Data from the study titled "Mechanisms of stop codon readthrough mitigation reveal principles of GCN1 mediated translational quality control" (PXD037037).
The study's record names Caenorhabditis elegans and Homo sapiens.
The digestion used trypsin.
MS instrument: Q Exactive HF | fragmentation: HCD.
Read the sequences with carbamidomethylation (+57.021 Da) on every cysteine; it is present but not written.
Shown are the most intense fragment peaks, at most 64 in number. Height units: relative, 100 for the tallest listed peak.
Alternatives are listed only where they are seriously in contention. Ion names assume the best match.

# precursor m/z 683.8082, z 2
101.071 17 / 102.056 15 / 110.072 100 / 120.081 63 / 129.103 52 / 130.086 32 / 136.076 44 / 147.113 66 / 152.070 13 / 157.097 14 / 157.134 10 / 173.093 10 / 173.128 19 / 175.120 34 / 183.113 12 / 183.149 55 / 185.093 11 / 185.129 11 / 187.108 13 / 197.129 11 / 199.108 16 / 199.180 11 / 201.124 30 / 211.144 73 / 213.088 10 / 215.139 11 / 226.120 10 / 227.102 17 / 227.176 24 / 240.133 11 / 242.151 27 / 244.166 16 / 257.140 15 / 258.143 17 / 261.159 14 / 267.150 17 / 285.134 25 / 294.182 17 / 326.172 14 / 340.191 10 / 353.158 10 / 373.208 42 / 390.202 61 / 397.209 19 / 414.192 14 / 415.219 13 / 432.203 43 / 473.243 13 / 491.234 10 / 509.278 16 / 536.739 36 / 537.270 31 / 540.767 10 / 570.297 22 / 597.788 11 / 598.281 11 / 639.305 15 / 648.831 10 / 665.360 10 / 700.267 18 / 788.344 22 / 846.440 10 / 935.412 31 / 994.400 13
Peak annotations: 102.056 = imm. E | 110.072 = imm. H | 120.081 = imm. F | 129.103 = y1-H2O+ | 130.086 = y1-NH3+ | 147.113 = y1+ | 258.143 = y2-H2O+ | 267.150 = a2+ | 373.208 = y3+ | 414.192 = b3-H2O+ | 432.203 = b3+ | 536.739 = y9++ | 598.281 = y5-H2O+ | 788.344 = y7+ | 935.412 = y8+ | 994.400 = b8+
ID: FFHFGDENPEK
Estimated probability: 0.99
Formula: C64H83N15O19; Calculated monoisotopic mass: 1365.5990 Da; Mass error: +2.1 ppm; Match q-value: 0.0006; Protein: Armadillo-type protein (CELE_Y38E10A.22, H2KMK6); Protein positions: 69-79; Neutral mass: 1365.602 Da